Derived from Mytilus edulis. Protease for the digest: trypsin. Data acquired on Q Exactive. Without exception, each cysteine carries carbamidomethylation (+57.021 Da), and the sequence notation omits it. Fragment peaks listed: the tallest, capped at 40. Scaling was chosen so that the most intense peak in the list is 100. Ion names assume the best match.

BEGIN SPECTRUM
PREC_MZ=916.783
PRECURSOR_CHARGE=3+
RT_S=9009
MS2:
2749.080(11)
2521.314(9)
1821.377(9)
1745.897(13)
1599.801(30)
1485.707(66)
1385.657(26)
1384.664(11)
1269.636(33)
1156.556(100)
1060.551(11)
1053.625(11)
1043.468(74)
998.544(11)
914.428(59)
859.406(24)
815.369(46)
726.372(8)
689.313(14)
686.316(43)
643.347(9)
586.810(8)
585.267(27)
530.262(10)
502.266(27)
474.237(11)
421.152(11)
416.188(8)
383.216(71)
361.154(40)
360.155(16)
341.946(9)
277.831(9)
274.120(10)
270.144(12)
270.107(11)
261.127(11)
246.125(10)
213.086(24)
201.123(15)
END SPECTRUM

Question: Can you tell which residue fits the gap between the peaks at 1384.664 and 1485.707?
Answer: The two peaks differ by 101.043; this matches threonine (T), residue mass 101.048.

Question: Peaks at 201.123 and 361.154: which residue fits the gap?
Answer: The spacing of 160.031 matches cysteine (C) with carbamidomethylation, whose residue mass is 160.031.

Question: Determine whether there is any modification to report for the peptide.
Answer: Yep: oxidation on M5.

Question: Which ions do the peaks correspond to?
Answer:
383.22: y3
585.27: y5
686.32: y6
815.37: y7
914.43: y8
1043.47: y9
1156.56: y10
1269.64: y11
1384.66: y12
1485.71: y13
1745.90: y15
201.12: b2
361.15: b3
474.24: b4
213.09: internal-PD
246.13: internal-LC-CO
261.13: internal-LM(+15.99)
270.11: internal-GPD
274.12: internal-LC
360.16: internal-PDF
421.15: internal-CLM(+15.99)
689.31: internal-PDFITD

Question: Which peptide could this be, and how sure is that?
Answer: SLCLM(+15.99)LGPDFITDIIEVETSDHAR - almost certain